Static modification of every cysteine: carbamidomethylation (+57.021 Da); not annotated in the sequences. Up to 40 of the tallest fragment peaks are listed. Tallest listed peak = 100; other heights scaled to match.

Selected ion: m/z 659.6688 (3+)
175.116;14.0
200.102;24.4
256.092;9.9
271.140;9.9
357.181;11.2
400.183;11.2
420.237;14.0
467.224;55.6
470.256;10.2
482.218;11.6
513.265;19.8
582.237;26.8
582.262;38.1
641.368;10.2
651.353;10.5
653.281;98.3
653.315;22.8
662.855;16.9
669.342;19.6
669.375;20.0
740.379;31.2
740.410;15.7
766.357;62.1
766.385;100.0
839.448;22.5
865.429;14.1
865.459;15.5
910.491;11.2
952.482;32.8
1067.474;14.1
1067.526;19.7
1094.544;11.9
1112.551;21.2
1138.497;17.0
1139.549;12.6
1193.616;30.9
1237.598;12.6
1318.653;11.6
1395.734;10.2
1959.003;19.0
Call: AQAELGVAVADSVLADYER (0.99)
Formula: C85H137N23O31 | Error: -0.3 ppm | Cleavages seen: 15 of 18 | Stretches of unproven order: A1-Q2, G6-V7, Y17-E18
Annotated peaks:
175.116;14.0 = y1
200.102;24.4 = b2
256.092;9.9 = n/a
271.140;9.9 = b3
357.181;11.2 = n/a
400.183;11.2 = b4
420.237;14.0 = n/a
467.224;55.6 = y3
470.256;10.2 = n/a
482.218;11.6 = n/a
513.265;19.8 = b5
582.237;26.8 = n/a
582.262;38.1 = y4
641.368;10.2 = n/a
651.353;10.5 = b7-H2O
653.281;98.3 = y5
653.315;22.8 = n/a
662.855;16.9 = n/a
669.342;19.6 = b7
669.375;20.0 = n/a
740.379;31.2 = b8
740.410;15.7 = n/a
766.357;62.1 = n/a
766.385;100.0 = y6
839.448;22.5 = b9
865.429;14.1 = y7
865.459;15.5 = n/a
910.491;11.2 = b10
952.482;32.8 = y8
1067.474;14.1 = y9
1067.526;19.7 = n/a
1094.544;11.9 = b12-H2O
1112.551;21.2 = b12
1138.497;17.0 = n/a
1139.549;12.6 = n/a
1193.616;30.9 = b13-H2O
1237.598;12.6 = y11
1318.653;11.6 = n/a
1395.734;10.2 = b15
1959.003;19.0 = n/a

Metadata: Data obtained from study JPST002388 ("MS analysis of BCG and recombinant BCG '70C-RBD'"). Recorded for this sample: organism: Mycobacterium bovis BCG; medium: Sauton medium; extract: SDS-PAGE gel band, in-gel trypsin digest. Digested with trypsin. Data were collected on TripleTOF 5600.